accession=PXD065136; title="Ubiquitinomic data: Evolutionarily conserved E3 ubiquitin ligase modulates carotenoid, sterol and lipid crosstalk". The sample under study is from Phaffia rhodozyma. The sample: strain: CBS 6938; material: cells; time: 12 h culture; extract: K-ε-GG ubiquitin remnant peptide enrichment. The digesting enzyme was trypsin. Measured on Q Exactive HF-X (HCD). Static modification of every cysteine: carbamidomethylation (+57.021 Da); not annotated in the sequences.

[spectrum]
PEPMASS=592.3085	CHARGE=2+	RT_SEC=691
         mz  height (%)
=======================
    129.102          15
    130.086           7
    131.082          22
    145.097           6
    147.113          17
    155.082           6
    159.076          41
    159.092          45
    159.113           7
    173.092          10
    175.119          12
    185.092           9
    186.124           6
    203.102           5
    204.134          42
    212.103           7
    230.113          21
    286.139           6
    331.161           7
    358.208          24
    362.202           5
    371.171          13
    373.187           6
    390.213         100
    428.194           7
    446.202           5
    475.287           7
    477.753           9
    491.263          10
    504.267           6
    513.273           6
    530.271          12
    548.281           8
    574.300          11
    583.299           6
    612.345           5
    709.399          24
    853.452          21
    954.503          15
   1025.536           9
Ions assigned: 147.113: y1, 362.202: y3, 475.287: y4, 612.345: y5, 709.399: y6, 853.452: y8, 954.503: y9, 477.753: y9^2+, 1025.536: y10, 513.273: y10^2+, 159.076: b2, 230.113: b3, 331.161: b4, 129.102: y1-H2O, 130.086: y1-NH3, 504.267: y10-H2O^2+, 212.103: b3-H2O, 131.082: a2, 583.299: p-H2O^2+, 145.097: int(AT-CO), 155.082: int(AT-H2O), 173.092: int(AT), 185.092: int(SP)
Top candidate: SAATGSPHLNTK (very high, 99%)
Monoisotopic mass: 1182.5993 Da
Error: +2.7 ppm
Intensity explained: 47%
Bonds covered: 8 of 11
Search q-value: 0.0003
Protein: Uncharacterized protein (A0A0F7SEP5)
Protein's organism: Phaffia rhodozyma
Observed mass: 1182.602 Da
Order taken from the database: S1-A2, G5-S6, N10-T11